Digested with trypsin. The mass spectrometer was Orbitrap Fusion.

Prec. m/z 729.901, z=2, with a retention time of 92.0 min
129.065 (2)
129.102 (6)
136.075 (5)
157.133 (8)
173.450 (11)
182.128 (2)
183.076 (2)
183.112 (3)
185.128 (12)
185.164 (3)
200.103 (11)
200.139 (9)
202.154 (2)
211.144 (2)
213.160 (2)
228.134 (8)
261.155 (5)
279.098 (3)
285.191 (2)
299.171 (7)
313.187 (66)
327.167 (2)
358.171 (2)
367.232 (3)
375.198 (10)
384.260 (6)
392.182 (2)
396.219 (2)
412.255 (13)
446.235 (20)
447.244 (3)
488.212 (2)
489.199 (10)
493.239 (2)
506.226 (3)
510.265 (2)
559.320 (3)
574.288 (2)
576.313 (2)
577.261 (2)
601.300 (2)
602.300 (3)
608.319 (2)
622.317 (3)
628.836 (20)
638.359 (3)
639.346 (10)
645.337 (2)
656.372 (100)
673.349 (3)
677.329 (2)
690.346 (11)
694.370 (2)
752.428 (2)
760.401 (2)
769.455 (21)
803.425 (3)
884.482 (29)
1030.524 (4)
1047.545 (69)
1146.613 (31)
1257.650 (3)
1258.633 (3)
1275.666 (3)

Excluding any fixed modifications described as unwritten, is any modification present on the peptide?
The answer is no.

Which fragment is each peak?
* 261.155 = y2
* 375.198 = y3
* 446.235 = y4
* 559.320 = y5
* 656.372 = y6
* 769.455 = y7
* 884.482 = y8
* 1047.545 = y9
* 1146.613 = y10
* 185.128 = b2
* 313.187 = b3
* 412.255 = b4
* 690.346 = b6
* 803.425 = b7
* 129.102 = y1-H2O
* 358.171 = y3-NH3
* 639.346 = y6-NH3
* 752.428 = y7-NH3
* 1030.524 = y9-NH3
* 1257.650 = y11-NH3
* 628.836 = y11-H2O 2+
* 157.133 = a2
* 285.191 = a3
* 384.260 = a4
* 200.103 = internal-AQ
* 200.139 = internal-QV-CO
* 211.144 = internal-IP
* 228.134 = internal-QV
* 279.098 = internal-YD
* 299.171 = internal-AQV
* 392.182 = internal-YDI
* 506.226 = internal-QVYD
* 510.265 = internal-PIANN
* 136.075 = Imm-Y

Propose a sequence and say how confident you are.
- IAQVYDIPIANNK (99%)

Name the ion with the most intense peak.
The signal at m/z 656.372 corresponds to y6, namely the last 6 residues (PIANNK), charge 1+.

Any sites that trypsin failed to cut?
No missed sites.

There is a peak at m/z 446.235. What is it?
m/z 446.235 corresponds to y4, i.e. the last 4 residues (ANNK), charge 1+.